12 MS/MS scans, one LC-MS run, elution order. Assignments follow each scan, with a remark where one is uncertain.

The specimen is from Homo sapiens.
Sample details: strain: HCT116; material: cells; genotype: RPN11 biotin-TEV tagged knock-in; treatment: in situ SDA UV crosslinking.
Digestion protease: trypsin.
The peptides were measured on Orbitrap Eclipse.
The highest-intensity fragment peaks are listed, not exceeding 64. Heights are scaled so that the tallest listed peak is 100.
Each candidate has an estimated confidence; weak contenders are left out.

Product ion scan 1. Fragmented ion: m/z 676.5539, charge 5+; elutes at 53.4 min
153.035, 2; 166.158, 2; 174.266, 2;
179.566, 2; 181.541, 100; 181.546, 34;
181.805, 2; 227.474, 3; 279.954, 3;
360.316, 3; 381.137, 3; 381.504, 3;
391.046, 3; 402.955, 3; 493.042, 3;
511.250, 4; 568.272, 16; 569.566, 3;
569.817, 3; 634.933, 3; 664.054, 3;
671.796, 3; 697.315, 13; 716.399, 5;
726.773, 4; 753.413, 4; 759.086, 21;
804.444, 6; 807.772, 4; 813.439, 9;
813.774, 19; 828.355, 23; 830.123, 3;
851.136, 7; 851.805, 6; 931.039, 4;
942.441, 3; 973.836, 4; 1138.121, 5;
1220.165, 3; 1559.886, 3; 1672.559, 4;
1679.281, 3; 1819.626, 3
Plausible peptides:
#1 LPAKDIQTNVYIKHPVSLEQYLMEGSYNK (confidence 0.90)
Molecular formula: C153H240N38O46S | Species: Homo sapiens | Neutral mass: 3377.733 Da | Order not shown by the fragments: L1-E19, S26-K29
Fragment matches: y4 511.25, y5 568.27, y6 697.32, b19+++ 716.40, b20+++ 759.09, b21+++ 813.44, b21+++ 13C 813.77, y7 828.36, b22+++ 851.14, b20++ 1138.12

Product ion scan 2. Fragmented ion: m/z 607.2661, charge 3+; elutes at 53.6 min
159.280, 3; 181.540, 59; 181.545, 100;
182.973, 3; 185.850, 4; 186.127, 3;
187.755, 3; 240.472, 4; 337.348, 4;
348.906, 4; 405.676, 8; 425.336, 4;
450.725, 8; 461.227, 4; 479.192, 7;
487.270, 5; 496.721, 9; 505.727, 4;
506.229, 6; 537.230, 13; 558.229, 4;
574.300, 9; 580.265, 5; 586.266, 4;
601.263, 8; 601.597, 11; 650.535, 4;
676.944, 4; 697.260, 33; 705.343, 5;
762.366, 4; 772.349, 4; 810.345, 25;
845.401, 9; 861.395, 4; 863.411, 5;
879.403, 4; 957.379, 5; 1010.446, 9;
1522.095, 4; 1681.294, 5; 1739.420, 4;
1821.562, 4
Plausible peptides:
#1 GESPNSFHGPSSSESTGR (confidence 0.60)
Neutral mass: 1818.776 Da
Fragment matches: y8++ 405.68, b10-H2O++ 496.72, b10++ 505.73, p-H2O+++ 601.26, p-NH3+++ 601.60, y8 810.35, b10 1010.45

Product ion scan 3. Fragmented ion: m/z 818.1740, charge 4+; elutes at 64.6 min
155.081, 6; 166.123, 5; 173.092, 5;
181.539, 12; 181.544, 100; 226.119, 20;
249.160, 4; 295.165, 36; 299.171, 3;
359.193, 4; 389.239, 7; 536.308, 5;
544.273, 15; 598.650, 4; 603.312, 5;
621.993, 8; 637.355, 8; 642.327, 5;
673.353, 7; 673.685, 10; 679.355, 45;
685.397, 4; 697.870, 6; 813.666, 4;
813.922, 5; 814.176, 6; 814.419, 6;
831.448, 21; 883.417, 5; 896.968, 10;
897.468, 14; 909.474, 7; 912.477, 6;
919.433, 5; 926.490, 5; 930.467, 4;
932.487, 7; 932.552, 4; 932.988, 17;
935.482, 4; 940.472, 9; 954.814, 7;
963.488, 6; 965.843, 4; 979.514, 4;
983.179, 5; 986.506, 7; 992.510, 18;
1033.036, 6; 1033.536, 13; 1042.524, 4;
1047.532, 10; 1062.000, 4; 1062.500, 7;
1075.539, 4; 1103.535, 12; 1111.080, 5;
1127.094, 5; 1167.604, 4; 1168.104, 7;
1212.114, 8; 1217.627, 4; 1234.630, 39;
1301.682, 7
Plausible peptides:
#1 RLIFSTITSKMNLSEEVDLEDYVARPDK (confidence 0.60)
Neutral mass: 3268.667 Da
Fragment matches: y3 359.19, y10++ 603.31, y6 685.40, p-H2O++++ 813.67, p-NH3++++ 813.92, p-NH3++++ 13C 814.18, b8 932.55, y8 963.49, b18++ 1033.04, b18++ 13C 1033.54, y18++ 1062.00, y18++ 13C 1062.50

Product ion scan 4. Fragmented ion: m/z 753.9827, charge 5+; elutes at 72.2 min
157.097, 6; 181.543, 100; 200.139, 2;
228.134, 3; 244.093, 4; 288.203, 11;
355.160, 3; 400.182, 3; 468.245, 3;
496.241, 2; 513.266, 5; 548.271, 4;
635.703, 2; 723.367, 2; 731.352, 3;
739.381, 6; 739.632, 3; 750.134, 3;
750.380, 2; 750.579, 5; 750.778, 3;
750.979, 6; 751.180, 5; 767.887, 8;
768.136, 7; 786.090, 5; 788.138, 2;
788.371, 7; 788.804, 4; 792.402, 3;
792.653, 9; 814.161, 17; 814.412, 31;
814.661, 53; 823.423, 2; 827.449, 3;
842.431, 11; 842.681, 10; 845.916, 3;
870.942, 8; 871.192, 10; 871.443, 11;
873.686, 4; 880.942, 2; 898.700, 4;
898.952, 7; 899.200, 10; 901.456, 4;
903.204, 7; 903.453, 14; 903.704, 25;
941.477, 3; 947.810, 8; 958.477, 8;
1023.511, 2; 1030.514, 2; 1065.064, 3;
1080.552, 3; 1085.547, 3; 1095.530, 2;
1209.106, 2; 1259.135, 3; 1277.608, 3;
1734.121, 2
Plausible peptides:
#1 GVENISVDIHC(cam)GEPLQIDHLVFVVHGIGPAC(cam)DLR (confidence 0.90)
Molecular formula: C165H261N47O50S2 | Species: Homo sapiens | Neutral mass: 3764.877 Da | Order not shown by the fragments: G1-V2, E3-N4, S6-E13, P14-V24, P29-D32, L33-R34
Fragment matches: b2 157.10, y2 288.20, b4 400.18, b5-NH3 496.24, b5 513.27, y10++ 548.27, y6 731.35, p-H2O^5 750.38, p-NH3^5 750.58, p-NH3^5 13C 750.78, p-NH3^5 13C2 750.98, p-NH3^5 13C3 751.18, y21+++ 786.09, y7 788.37, y8 901.46, y9 958.48, y10 1095.53

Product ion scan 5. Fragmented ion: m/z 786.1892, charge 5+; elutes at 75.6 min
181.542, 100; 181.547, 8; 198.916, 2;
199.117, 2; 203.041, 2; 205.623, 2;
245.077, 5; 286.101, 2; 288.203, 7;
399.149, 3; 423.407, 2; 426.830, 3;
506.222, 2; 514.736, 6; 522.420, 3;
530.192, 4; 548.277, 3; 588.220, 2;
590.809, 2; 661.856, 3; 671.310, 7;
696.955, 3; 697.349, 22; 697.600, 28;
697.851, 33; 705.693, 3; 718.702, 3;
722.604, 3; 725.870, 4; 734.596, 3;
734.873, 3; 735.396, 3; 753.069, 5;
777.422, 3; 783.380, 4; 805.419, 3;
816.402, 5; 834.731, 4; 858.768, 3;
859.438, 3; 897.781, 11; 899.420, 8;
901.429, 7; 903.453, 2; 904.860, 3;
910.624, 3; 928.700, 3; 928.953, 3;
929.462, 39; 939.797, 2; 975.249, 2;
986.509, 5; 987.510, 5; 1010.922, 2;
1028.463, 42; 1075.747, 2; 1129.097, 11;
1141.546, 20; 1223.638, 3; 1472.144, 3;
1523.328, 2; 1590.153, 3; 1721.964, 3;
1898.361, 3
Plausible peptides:
#1 RGIDDNLDEIPDGEMPQVDHLVFVVHGIGPVC(cam)DLR (confidence 0.90)
Molecular formula: C170H268N48O55S2 | Species: Homo sapiens | Neutral mass: 3925.910 Da | Order not shown by the fragments: R1-N6, L7-D8, P11-D12, G13-M15, P16-H26, G27-I28, G29-D33, L34-R35
Fragment matches: y2 288.20, int PDGE 399.15, b9-NH3++ 506.22, b9++ 514.74, int PDGEM 530.19, b6 671.31, y20+++ 753.07, y7 816.40, y23+++ 858.77, b8 899.42, y25+++ 929.46, y9 986.51, y9 13C 987.51, b9 1028.46, y20++ 1129.10, b10 1141.55

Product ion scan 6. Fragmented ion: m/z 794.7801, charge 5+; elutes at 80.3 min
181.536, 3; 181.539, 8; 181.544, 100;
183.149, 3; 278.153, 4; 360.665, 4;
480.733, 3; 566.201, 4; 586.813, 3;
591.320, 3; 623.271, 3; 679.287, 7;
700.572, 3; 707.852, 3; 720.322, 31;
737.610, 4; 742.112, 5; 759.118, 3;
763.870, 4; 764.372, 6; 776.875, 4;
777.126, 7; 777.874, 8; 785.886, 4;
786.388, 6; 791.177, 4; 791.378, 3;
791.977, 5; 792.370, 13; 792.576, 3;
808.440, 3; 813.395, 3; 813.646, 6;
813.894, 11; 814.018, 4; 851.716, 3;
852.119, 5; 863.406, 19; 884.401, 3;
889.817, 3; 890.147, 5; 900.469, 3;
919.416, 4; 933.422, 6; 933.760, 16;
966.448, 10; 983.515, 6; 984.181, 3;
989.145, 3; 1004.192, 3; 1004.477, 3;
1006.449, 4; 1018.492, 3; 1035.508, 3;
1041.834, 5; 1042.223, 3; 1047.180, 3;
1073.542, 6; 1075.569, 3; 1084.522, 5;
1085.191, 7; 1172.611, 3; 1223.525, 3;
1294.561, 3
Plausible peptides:
#1 (pyro)-QGMHELLAPIVFVLHC(cam)DHQAFLHASESAQPSEEMK (confidence 0.90)
Molecular formula: C175H265N47O53S3 | Species: Homo sapiens | Neutral mass: 3968.864 Da | Order not shown by the fragments: Q1-E5, V13-E26, A28-Q29, S31-E33, M34-K35
Fragment matches: y2 278.15, y6++ 360.67, b9++ 480.73, b5 566.20, b11++ 586.81, y5 623.27, b6 679.29, y6 720.32, a7 764.37, p-H2O^5 791.18, p-NH3^5 791.38, b7 792.37, b8 863.41, y23+++ 884.40, y8 919.42, y24+++ 933.42, y24+++ 13C 933.76, y25+++ 966.45, y9 1006.45, b10 1073.54, b11 1172.61

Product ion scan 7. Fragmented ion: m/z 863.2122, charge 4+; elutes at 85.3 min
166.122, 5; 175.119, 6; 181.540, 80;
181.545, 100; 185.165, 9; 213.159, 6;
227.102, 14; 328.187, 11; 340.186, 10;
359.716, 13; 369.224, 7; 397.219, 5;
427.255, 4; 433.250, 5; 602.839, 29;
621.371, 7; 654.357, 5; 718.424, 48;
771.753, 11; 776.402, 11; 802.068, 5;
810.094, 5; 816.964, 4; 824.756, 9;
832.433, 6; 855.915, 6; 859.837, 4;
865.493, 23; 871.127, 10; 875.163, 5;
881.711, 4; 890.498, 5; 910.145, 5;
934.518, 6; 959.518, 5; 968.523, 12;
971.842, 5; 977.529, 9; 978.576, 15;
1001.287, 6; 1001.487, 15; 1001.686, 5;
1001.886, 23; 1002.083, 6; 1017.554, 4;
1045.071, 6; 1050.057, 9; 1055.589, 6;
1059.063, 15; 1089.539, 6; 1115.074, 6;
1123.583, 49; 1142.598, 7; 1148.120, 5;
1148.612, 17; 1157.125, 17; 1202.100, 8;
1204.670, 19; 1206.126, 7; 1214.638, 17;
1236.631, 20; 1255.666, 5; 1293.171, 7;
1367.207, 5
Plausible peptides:
#1 FPIRLEGLVLTHQQFSSYEPELFPGLIYR (confidence 0.90)
Molecular formula: C164H245N39O43 | Neutral mass: 3448.820 Da | Order not shown by the fragments: F1-Q14, P20-E21, G25-Y28
Fragment matches: y1 175.12, int PEL 340.19, y6++ 359.72, y7++ 433.25, y10++ 602.84, y5 621.37, y6 718.42, b14++ 816.96, b21+++ 824.76, y7 865.49, b15++ 890.50, b17-H2O++ 968.52, b17++ 977.53, y8 978.58, b18-H2O++ 1050.06, b18++ 1059.06, b19-NH3++ 1115.07, b19++ 1123.58, y10 1204.67, b21++ 1236.63, b22++ 1293.17

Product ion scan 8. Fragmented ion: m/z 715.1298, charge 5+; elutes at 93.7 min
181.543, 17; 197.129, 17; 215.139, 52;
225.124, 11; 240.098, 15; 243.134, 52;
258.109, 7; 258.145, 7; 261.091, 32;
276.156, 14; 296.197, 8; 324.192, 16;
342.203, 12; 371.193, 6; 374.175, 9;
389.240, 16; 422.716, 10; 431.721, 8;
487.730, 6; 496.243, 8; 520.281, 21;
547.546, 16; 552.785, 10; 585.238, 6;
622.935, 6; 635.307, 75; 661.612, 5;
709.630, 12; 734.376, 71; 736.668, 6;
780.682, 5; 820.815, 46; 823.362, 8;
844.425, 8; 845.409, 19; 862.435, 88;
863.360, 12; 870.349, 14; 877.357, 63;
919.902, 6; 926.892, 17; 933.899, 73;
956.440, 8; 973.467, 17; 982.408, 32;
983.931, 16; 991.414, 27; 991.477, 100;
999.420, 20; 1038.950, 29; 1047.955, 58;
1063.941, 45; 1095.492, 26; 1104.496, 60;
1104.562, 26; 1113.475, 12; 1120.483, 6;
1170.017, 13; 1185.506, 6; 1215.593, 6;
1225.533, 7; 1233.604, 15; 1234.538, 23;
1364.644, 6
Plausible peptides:
#1 EIVPYNMAHNAEHEAC(cam)DLLMEIEQVDMLEK (confidence 0.99)
Molecular formula: C152H239N39O52S4 | Species: Homo sapiens | Neutral mass: 3570.613 Da | Order not shown by the fragments: E1-I2, P4-C16, E29-K30
Fragment matches: int VP 197.13, a2 215.14, b2-H2O 225.12, int EQ-H2O 240.10, b2 243.13, int EQ 258.11, y2-H2O 258.15, int ME 261.09, y2 276.16, b3-H2O 324.19, b3 342.20, int IEQ 371.19, int LME 374.18, y3 389.24, y7-H2O++ 422.72, y7++ 431.72, y8-NH3++ 487.73, y8++ 496.24, y4 520.28, y9++ 552.79, b16+++ 622.94, y5 635.31, y6 734.38, b19+++ 736.67, b21+++ 823.36, y7-H2O 844.43, y7-NH3 845.41, y7 862.44, b16++ 933.90, y8-H2O 973.47, b17-H2O++ 982.41, b17++ 991.41, y8 991.48, b18-H2O++ 1038.95, b18++ 1047.96, b19-H2O++ 1095.49, b19++ 1104.50, y9 1104.56, b20++ 1170.02, y10-H2O 1215.59, b21-H2O++ 1225.53, y10 1233.60, b21++ 1234.54, y11 1364.64

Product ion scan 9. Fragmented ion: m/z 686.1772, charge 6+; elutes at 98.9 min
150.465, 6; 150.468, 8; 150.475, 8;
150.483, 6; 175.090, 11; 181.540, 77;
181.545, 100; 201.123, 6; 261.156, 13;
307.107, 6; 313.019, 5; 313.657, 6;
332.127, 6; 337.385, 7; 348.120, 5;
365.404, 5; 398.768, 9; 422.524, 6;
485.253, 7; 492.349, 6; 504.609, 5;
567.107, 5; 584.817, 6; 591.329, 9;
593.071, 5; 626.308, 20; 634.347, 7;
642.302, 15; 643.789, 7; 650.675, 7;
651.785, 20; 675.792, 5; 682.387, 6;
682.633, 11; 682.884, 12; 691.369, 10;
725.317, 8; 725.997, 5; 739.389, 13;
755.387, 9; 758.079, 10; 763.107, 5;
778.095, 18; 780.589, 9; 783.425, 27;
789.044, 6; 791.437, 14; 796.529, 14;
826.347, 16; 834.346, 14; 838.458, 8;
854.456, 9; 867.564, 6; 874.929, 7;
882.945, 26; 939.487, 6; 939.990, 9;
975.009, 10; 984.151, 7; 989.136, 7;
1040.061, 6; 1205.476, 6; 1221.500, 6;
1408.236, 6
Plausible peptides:
#1 AM(ox)EVDERPTEQYSDIGGLDKQIQELVEAIVLPMNHK (confidence 0.50)
#2 AMEVDERPTEQYSDIGGLDKQIQELVEAIVLPM(ox)NHK (confidence 0.10)
Neutral mass: 4111.020 Da
Fragment matches (best match): y5++ 313.66, b3 348.12, y5 626.31, b11++ 651.79, y12++ 682.39, y6 739.39, y21+++ 778.10, b14++ 834.35, y7 838.46

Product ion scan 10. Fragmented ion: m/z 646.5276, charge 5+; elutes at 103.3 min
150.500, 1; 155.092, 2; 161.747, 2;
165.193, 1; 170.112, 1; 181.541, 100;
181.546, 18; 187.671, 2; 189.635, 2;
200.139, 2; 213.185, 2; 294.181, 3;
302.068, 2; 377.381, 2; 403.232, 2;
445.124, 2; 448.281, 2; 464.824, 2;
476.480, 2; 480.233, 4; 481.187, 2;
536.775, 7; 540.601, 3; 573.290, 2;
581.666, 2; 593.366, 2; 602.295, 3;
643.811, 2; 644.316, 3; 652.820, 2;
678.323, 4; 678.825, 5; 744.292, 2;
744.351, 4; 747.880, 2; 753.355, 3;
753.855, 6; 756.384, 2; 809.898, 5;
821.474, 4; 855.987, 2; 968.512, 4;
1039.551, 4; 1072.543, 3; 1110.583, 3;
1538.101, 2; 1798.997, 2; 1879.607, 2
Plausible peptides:
#1 HLEEHVDVLMTSNIVQC(cam)LAAM(ox)LDTVVFK (confidence 0.90)
Molecular formula: C141H230N36O44S3 | Species: Homo sapiens | Neutral mass: 3227.602 Da | Order not shown by the fragments: H1-V8, S12-N13, Q16-L18, L22-D23, T24-V26, F27-K28
Fragment matches: y2 294.18, b8++ 480.23, b9++ 536.78, b15+++ 573.29, y5 593.37, b10++ 602.30, b11-H2O++ 643.81, b11-H2O++ 13C 644.32, b11++ 652.82, b13-H2O++ 744.35, b13++ 753.36, y13++ 756.38, b14++ 809.90, y7 821.47, y8 968.51, y9 1039.55, b9 1072.54, y10 1110.58

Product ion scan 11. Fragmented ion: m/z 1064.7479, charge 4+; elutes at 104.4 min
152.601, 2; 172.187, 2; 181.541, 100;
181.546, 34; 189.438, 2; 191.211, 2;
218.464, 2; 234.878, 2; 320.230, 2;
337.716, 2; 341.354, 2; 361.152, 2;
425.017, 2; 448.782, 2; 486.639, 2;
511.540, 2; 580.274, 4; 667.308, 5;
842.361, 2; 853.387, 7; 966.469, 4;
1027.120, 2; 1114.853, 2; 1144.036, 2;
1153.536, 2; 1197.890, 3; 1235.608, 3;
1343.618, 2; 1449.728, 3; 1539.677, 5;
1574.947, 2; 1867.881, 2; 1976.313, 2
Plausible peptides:
#1 SC(cam)AETGVELMRPYLHEFLTSAYEDYDIVIWSATNM(ox)K (confidence 0.60)
Neutral mass: 4254.962 Da
Fragment matches: y5 580.27, y6 667.31, y7 853.39, y8 966.47, b26++ 1539.68

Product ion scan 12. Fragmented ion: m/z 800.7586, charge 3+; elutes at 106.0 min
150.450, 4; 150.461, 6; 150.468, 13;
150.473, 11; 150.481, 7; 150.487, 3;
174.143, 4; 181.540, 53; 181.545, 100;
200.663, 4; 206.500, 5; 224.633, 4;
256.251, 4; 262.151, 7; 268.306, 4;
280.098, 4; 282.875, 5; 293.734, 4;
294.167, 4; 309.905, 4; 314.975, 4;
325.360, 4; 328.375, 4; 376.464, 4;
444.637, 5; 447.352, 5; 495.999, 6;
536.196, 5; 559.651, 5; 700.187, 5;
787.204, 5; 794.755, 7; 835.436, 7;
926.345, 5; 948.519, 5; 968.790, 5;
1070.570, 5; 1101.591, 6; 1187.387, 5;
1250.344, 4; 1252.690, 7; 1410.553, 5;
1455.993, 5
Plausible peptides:
#1 EASTGVLKDLMHGLITLMLDSR (confidence 0.60)
Neutral mass: 2399.254 Da
Fragment matches: y2 262.15, p-H2O+++ 794.76, y7 835.44, y8 948.52, y10-NH3 1101.59